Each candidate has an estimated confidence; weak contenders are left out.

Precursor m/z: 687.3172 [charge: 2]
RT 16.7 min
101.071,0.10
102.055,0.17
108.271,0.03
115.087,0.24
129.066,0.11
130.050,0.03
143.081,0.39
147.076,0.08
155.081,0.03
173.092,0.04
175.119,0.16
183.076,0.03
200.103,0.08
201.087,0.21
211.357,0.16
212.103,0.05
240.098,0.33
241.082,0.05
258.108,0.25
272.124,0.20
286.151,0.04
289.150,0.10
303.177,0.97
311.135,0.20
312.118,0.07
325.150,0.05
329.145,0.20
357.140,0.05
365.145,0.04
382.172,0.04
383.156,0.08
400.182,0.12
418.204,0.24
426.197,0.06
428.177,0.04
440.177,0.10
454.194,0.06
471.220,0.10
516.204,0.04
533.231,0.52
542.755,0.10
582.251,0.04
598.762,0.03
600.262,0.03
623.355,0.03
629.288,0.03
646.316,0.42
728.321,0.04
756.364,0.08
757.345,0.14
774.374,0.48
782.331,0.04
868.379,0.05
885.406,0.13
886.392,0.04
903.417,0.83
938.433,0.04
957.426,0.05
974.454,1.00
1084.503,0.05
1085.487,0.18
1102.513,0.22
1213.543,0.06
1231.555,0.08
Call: AAEQAEQIDDQR
Estimated probability: 75%
Neutral mass: 1372.620 Da
Fragment assignments:
175.119  y1+
303.177  y2+
418.204  y3+
533.231  y4+
646.316  y5+
774.374  y6+
903.417  y7+
974.454  y8+
1102.513  y9+
1231.555  y10+
143.081  b2+
272.124  b3+
400.182  b4+
471.220  b5+
600.262  b6+
728.321  b7+
286.151  y2-NH3+
516.204  y4-NH3+
629.288  y5-NH3+
756.364  y6-H2O+
757.345  y6-NH3+
885.406  y7-H2O+
886.392  y7-NH3+
957.426  y8-NH3+
1084.503  y9-H2O+
1085.487  y9-NH3+
542.755  y9-H2O++
1213.543  y10-H2O+
382.172  b4-H2O+
383.156  b4-NH3+
454.194  b5-NH3+
582.251  b6-H2O+
115.087  a2+
173.092  internal AE-CO
183.076  internal AE-H2O
200.103  internal QA
201.087  internal AE
240.098  internal EQ-H2O
258.108  internal EQ
311.135  internal AEQ-H2O
329.145  internal AEQ
101.071  imm. Q
102.055  imm. E

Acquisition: Conditions of this sample: material: paint reconstruction (mock-up). Peptides were produced with trypsin as the protease. Fragmentation used: HCD.